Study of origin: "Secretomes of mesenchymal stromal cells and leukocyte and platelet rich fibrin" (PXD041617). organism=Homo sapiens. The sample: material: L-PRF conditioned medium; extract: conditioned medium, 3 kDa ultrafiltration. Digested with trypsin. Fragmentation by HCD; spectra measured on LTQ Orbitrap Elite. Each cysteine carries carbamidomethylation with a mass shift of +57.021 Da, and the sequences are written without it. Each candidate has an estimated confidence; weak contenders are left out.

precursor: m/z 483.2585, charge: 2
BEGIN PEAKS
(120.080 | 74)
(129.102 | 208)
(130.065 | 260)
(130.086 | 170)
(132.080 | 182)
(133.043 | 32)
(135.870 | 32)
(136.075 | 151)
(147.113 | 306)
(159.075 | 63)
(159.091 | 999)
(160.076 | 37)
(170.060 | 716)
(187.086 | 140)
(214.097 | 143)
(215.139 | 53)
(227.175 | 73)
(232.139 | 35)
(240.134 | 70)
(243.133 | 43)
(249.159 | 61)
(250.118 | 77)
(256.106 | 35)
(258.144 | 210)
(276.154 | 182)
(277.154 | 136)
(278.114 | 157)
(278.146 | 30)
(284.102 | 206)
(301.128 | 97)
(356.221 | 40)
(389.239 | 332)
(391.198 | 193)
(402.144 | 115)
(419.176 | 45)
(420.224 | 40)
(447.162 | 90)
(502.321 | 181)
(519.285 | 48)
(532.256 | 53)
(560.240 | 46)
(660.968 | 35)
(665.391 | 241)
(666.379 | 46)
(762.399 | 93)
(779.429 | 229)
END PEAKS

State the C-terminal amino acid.
K, lysine.

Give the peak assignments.
147.113 (y1 +K); 276.154 (y2 +E); 389.239 (y3 +L); 502.321 (y4 +I); 665.391 (y5 +Y); 779.429 (y6 +N); 301.128 (b2 +WN); 129.102 (y1-H2O); 130.086 (y1-NH3); 258.144 (y2-H2O); 762.399 (y6-NH3); 284.102 (b2-NH3); 447.162 (b3-NH3); 560.240 (b4-NH3); 215.139 (internal-LE-CO); 227.175 (internal-IL); 243.133 (internal-LE); 249.159 (internal-YI-CO); 250.118 (internal-NY-CO); 277.154 (internal-YI); 278.114 (internal-NY); 391.198 (internal-NYI); 136.075 (imm Y); 159.091 (imm W)

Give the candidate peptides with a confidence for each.
WNYILEK 0.99

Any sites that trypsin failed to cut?
None present.

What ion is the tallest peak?
m/z 159.091 is imm W: the immonium ion of tryptophan.